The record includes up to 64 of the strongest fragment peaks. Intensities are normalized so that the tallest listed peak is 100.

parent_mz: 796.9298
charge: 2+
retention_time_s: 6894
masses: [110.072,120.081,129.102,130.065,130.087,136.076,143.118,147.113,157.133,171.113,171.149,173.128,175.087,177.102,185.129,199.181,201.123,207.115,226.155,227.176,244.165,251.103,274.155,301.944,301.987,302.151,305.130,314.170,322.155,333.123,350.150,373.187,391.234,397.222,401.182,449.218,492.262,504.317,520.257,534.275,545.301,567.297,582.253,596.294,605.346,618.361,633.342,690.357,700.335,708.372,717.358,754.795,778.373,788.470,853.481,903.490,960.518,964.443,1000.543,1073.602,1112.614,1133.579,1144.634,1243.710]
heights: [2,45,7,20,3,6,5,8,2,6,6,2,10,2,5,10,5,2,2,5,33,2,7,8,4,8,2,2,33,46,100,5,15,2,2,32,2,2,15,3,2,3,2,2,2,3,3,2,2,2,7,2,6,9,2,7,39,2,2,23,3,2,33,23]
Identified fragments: 147.113 y1 +K, 244.165 y2 +P, 391.234 y3 +F, 504.317 y4 +L, 618.361 y5 +N, 788.470 y7 +GI, 903.490 y8 +D, 960.518 y9 +G, 1073.602 y10 +L, 1144.634 y11 +A, 1243.710 y12 +V, 350.150 b2 +FW(ox), 449.218 b3 +V, 520.257 b4 +A, 633.342 b5 +L, 690.357 b6 +G, 129.102 y1-H2O, 130.087 y1-NH3, 226.155 y2-H2O, 322.155 a2, 492.262 a4, 605.346 a5, 143.118 internal VA-CO, 157.133 internal AL-CO, 171.113 internal VA, 185.129 internal AL, 274.155 internal W(ox)V-CO, 302.151 internal W(ox)V, 373.187 internal W(ox)VA, 120.081 imm F
Best match: FW(ox)VALGDGINLFPK
Confidence in the match: 0.75

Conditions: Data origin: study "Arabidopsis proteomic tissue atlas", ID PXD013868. The biological source of the sample is Arabidopsis thaliana. Protein cleavage by trypsin. MS/MS on Q Exactive HF, fragmentation by HCD.